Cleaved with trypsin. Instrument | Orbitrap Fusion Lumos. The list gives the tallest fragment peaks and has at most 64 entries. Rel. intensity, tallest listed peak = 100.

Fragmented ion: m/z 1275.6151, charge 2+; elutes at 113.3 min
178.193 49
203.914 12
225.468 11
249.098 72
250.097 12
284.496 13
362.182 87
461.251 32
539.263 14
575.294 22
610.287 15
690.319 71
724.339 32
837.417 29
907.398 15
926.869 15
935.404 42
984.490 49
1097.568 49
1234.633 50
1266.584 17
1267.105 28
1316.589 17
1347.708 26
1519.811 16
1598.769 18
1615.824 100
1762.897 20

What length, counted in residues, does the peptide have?
It contains 22 residues.

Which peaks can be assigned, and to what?
y14 at 1615.824 | b3 at 362.182 | b2 at 249.098 | b6 at 690.319 | y10 at 1234.633 | y8 at 984.490 | y9 at 1097.568 | b8 at 935.404 | y6 at 724.339 | b4 at 461.251 | y7 at 837.417 | precursor-NH3++ at 1267.105 | y11 at 1347.708 | b5 at 575.294 | b12 at 1316.589 | y5 at 610.287 | y4 at 539.263

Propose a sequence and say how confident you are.
[-17.0265]-QHIVNDMNPGNLHLFINAYNSR, 99%

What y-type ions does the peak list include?
y4, y5, y6, y7, y8, y9, y10, y11 and y14.

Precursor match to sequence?
-3.0 ppm, based on a calculated m/z of 1275.6190.

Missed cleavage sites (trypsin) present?
None were missed.